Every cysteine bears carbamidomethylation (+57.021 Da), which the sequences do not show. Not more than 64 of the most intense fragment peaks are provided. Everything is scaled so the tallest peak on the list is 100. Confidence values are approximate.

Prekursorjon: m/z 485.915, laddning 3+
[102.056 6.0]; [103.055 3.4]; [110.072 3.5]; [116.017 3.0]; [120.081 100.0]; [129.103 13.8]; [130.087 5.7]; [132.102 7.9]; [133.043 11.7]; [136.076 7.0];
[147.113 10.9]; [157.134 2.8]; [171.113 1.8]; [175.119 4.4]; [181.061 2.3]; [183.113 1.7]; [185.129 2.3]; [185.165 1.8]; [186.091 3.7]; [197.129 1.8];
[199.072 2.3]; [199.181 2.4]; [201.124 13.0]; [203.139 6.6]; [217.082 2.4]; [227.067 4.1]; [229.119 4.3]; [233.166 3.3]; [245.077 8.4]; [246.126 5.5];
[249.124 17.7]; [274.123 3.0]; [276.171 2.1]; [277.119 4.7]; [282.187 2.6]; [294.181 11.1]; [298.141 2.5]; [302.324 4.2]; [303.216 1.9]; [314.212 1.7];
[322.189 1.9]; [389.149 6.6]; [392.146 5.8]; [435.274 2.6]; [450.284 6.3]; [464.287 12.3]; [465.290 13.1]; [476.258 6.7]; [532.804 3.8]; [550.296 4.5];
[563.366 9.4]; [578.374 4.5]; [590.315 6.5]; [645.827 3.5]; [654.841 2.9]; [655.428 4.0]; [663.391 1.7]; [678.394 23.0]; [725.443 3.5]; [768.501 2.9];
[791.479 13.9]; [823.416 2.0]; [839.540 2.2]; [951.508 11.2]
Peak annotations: 102.056 imm E | 120.081 imm F | 129.103 y1-H2O | 130.087 y1-NH3 | 133.043 imm C(cam) | 147.113 y1 | 201.124 int(DL-CO) | 217.082 int(ED-CO) | 227.067 int(ED-H2O) | 229.119 int(DL) | 245.077 int(ED) | 246.126 int(LC-CO) | 249.124 a2 | 274.123 int(LC) | 277.119 b2 | 282.187 y4²⁺ | 303.216 y2 | 389.149 int(DLC) | 392.146 b3 | 450.284 y3 | 476.258 y7²⁺ | 532.804 y8²⁺ | 563.366 y4 | 590.315 y9²⁺ | 645.827 y10-H2O²⁺ | 654.841 y10²⁺ | 678.394 y5 | 791.479 y6 | 951.508 y7
Best match: FEDLCIDLFRK
Est. probability: 0.99
Other contenders: none found
Elemental formula: C66H102N16O19S
Calculated mass: 1454.7228 Da
Cleavages seen: 10 of 10
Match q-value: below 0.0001
Source protein: Cytosolic HSP70 (QR46_4664, A0A132NNL3)
Measured neutral mass: 1454.723 Da

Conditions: Origin (species): Giardia duodenalis assemblage B. The sample: strain: WBC6; material: trophozoites; genotype: wild type (untransfected); medium: modified TYI-S-33. enzyme=trypsin. MS2 spectra: HCD, acquired on Q Exactive HF.